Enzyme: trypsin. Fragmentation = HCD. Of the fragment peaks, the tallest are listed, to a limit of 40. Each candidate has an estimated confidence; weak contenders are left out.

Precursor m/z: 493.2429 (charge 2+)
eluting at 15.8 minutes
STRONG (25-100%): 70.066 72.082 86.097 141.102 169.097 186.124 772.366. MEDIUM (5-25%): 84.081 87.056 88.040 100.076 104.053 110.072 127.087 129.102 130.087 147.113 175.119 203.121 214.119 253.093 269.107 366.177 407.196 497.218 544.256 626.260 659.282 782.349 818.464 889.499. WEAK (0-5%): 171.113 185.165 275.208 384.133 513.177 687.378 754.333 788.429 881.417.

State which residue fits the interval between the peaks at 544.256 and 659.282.
The distance between the peaks is 115.026, which fits the residue mass of aspartate (D), 115.027.

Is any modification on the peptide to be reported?
No, there is none to report.

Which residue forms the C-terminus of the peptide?
Lysine, i.e. K.

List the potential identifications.
#1 NVIDHMEK [almost certain]

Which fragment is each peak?
imm. V = 72.08; imm. K-NH3 = 84.08; imm. L/I = 86.10; a1 = 87.06; imm. D = 88.04; imm. M = 104.05; imm. H = 110.07; y1-H2O = 129.10; y1-NH3 = 130.09; y1 = 147.11; a2 = 186.12; b2 = 214.12; internal-DH = 253.09; internal-HM = 269.11; internal-IDH = 366.18; internal-DHM = 384.13; y3 = 407.20; internal-IDHM = 497.22; internal-DHME = 513.18; y4 = 544.26; y5 = 659.28; y6 = 772.37

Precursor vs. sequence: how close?
We calculate m/z 493.2422, so the error is +1.4 ppm.

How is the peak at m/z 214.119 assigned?
mz=214.119; ion=b2; description=the first 2 residues (NV), charge 1+